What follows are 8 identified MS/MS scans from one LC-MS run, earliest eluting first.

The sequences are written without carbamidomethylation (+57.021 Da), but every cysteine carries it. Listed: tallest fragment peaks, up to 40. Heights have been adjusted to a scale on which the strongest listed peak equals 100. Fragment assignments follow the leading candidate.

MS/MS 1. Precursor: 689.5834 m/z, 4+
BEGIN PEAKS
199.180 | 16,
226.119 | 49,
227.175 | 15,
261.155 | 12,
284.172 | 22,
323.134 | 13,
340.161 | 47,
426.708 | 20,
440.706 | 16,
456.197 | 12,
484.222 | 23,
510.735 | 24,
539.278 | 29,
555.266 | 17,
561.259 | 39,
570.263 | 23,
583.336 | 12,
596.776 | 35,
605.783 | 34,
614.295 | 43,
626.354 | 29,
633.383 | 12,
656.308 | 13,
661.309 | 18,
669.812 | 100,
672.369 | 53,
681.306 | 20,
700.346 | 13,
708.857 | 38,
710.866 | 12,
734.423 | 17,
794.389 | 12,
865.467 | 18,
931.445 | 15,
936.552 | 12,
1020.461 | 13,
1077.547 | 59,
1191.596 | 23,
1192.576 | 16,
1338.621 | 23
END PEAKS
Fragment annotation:
284.172 → y2
633.383 → y5
734.423 → y6
865.467 → y7
1077.547 → y9
539.278 → y9 2+
1191.596 → y10
708.857 → y12 2+
456.197 → b4
555.266 → b5
440.706 → b8 2+
484.222 → b9 2+
570.263 → b11 2+
605.783 → b12 2+
1338.621 → b13
669.812 → b13 2+
700.346 → y12-NH3 2+
1020.461 → b10-H2O
510.735 → b10-H2O 2+
561.259 → b11-H2O 2+
596.776 → b12-H2O 2+
226.119 → int. QP
340.161 → int. PQN
681.306 → int. PDMTHV
What it could be:
1) GNFHVSTHSATAQPQNPDMTHVIHK via the M+1 peak, 90%

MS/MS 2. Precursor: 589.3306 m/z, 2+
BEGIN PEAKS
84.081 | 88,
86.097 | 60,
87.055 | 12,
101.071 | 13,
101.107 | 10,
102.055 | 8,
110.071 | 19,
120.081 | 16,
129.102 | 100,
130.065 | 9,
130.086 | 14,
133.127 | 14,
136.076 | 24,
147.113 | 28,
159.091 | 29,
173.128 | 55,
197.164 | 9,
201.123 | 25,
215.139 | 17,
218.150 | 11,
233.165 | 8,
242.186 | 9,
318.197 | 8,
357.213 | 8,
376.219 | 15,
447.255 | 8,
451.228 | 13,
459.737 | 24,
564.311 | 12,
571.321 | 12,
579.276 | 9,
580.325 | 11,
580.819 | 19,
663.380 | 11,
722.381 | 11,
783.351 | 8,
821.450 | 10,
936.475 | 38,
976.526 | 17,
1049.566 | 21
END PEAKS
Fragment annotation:
147.113 → y1
218.150 → y2
376.219 → y4
447.255 → y5
722.381 → y7
821.450 → y8
936.475 → y9
1049.566 → y10
242.186 → b2
357.213 → b3
129.102 → y1-H2O
130.086 → y1-NH3
201.123 → y2-NH3
459.737 → y9-H2O 2+
101.107 → a1
580.325 → p-H2O 2+
580.819 → p-NH3 2+
84.081 → imm(K-NH3)
86.097 → imm(L/I)
101.071 → imm(Q)
120.081 → imm(F)
What it could be:
1) KLDVQFAGTAK, 99%

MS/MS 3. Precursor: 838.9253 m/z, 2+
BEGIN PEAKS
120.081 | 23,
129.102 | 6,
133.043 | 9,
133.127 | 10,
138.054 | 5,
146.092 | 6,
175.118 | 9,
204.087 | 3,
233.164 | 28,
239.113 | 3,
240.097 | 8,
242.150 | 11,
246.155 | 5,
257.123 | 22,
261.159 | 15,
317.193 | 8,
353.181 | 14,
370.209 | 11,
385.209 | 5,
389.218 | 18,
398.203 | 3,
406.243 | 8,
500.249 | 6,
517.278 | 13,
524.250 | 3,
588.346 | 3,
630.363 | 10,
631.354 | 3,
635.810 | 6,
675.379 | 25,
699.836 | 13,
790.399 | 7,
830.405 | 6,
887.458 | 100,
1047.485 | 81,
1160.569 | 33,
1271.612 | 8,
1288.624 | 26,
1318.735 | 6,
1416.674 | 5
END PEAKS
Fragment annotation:
175.118 → y1
246.155 → y2
317.193 → y3
588.346 → y6
675.379 → y7
1047.485 → y10
524.250 → y10 2+
1160.569 → y11
1288.624 → y12
1416.674 → y13
261.159 → b2
389.218 → b3
517.278 → b4
630.363 → b5
790.399 → b6
887.458 → b7
1271.612 → y12-NH3
635.810 → y12-H2O 2+
699.836 → y13-H2O 2+
500.249 → b4-NH3
233.164 → a2
830.405 → p-NH3 2+
242.150 → int. LQ
257.123 → int. QQ
370.209 → int. LQQ
120.081 → imm(F)
133.043 → imm(C(cam))
What it could be:
1) FLQQLCPDSGTIAAR, 99%

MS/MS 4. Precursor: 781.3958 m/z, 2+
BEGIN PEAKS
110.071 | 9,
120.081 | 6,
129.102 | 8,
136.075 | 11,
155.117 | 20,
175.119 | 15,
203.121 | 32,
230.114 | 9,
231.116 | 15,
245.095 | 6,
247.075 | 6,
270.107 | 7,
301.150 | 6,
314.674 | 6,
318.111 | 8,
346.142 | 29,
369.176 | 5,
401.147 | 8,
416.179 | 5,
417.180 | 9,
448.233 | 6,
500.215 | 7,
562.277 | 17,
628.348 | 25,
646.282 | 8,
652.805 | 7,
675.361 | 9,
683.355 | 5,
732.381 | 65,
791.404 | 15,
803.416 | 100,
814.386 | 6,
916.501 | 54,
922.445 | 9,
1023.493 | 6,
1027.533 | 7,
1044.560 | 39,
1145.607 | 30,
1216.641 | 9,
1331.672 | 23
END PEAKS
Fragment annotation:
175.119 → y1
448.233 → y3
562.277 → y4
675.361 → y5
732.381 → y6
803.416 → y7
916.501 → y8
1044.560 → y9
1145.607 → y10
1216.641 → y11
1331.672 → y12
231.116 → b2
346.142 → b3
417.180 → b4
646.282 → b6
1027.533 → y9-NH3
500.215 → b5-H2O
203.121 → a2
230.114 → int. TQ
247.075 → int. MD
301.150 → int. ATQ
318.111 → int. MDA
416.179 → int. DATQ
What it could be:
1) VMDATQIAGLNCLR, 99%

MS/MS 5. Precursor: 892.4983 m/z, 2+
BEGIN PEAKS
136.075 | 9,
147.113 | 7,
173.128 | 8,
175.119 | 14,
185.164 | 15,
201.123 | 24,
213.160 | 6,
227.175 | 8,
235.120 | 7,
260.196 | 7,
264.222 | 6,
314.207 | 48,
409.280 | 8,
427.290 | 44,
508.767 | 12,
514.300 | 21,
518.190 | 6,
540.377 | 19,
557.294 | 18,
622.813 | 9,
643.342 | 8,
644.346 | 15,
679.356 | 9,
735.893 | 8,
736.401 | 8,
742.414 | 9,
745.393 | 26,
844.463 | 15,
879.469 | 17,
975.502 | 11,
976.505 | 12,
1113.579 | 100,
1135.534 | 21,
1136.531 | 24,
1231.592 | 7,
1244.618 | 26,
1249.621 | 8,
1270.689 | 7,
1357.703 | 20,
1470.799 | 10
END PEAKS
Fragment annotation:
175.119 → y1
514.300 → y4
643.342 → y5
742.414 → y6
879.469 → y7
508.767 → y8 2+
1113.579 → y9
557.294 → y9 2+
1244.618 → y10
622.813 → y10 2+
1357.703 → y11
679.356 → y11 2+
1470.799 → y12
735.893 → y12 2+
201.123 → b2
314.207 → b3
427.290 → b4
540.377 → b5
1270.689 → b11
409.280 → b4-H2O
173.128 → a2
227.175 → int. LI
235.120 → int. PH
736.401 → y12 2+ iso1
What it could be:
1) SLIILMPHHVEPLER, 99%

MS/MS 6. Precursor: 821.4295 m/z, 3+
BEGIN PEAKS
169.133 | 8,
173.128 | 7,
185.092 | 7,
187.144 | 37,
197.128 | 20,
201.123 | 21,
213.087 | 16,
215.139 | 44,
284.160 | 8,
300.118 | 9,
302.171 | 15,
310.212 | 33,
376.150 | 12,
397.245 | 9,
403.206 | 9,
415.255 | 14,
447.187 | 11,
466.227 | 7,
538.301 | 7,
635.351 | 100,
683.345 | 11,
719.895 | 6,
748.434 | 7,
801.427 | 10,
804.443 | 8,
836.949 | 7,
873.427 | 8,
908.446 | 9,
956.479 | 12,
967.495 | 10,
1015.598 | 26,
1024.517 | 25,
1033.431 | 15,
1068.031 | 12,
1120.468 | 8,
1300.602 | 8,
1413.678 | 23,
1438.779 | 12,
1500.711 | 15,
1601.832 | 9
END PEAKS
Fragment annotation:
538.301 → y5
635.351 → y6
748.434 → y7
1015.598 → y10
1438.779 → y15
719.895 → y15 2+
1601.832 → y16
801.427 → y16 2+
836.949 → y17 2+
1068.031 → y21 2+
215.139 → b2
415.255 → b4
197.128 → b2-H2O
310.212 → b3-H2O
397.245 → b4-H2O
187.144 → a2
173.128 → int. IS-CO
185.092 → int. SP
201.123 → int. IS
213.087 → int. PD
284.160 → int. TIS-H2O
300.118 → int. SPD
302.171 → int. TIS
376.150 → int. PDY
403.206 → int. PPHA
447.187 → int. PDYA
What it could be:
1) LTISPDYAYGATGHPGIIPPHATL, 90%

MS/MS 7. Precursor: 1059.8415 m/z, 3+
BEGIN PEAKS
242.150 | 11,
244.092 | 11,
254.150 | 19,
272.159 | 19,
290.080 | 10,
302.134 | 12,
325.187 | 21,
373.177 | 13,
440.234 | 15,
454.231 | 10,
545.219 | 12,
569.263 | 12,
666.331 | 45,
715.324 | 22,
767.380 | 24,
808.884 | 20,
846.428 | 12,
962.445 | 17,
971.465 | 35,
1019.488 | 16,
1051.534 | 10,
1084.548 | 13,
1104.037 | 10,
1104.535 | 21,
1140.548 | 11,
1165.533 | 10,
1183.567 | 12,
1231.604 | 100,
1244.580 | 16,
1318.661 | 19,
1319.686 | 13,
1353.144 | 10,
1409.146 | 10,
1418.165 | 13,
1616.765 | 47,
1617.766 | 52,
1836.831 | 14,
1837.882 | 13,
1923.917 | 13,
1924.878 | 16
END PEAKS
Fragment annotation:
440.234 → y3
666.331 → y5
767.380 → y6
971.465 → y8
1084.548 → y9
1244.580 → y10
1616.765 → y13
808.884 → y13 2+
1836.831 → y15
962.445 → y16 2+
1104.037 → y19 2+
1231.604 → y22 2+
1353.144 → y24 2+
272.159 → b3
715.324 → b7
1140.548 → b12
1409.146 → y25-NH3 2+
254.150 → b3-H2O
325.187 → b4-H2O
454.231 → b5-H2O
569.263 → b6-NH3
242.150 → int. AGL
244.092 → int. EN
302.134 → int. TAE
1104.535 → y19 2+ iso1
1617.766 → y13 iso1
What it could be:
1) AVTAENEPSAGLLSGYPFQCLGFTPEHQR via the M+1 peak, 90%

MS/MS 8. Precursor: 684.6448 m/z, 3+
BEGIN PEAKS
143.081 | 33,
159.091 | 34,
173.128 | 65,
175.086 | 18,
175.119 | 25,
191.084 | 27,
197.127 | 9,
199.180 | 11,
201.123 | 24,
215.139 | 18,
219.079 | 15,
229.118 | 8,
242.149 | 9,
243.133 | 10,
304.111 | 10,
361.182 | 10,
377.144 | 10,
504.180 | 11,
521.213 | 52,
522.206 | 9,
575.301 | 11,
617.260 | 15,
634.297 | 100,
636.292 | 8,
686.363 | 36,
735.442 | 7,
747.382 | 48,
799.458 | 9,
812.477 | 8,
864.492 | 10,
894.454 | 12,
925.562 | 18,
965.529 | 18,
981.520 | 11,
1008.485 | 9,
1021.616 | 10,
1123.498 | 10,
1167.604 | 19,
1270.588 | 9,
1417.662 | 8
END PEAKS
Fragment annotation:
175.119 → y1
361.182 → y3
521.213 → y4
634.297 → y5
747.382 → y6
894.454 → y7
1008.485 → y8
1270.588 → y10
1417.662 → y11
219.079 → b2
504.180 → b5-H2O
617.260 → b6-H2O
191.084 → a2
201.123 → int. DI-CO
229.118 → int. DI
304.111 → int. TSD
377.144 → int. FDN
What it could be:
1) SMTSDIFFDNFIICADR, 99%

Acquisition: The sample analysed here came from Homo sapiens. Conditions of this sample: strain: HCA2-hTert; material: primary fibroblasts; genotype: ATG5 knockout; treatment: heavy SILAC labeling (13C6 Arg, 13C6 Lys); time: 4 days of labeling; medium: SILAC MEM with 15% dialyzed FBS; setting: confluent quiescent culture; fraction: 6. Fragmentation = HCD.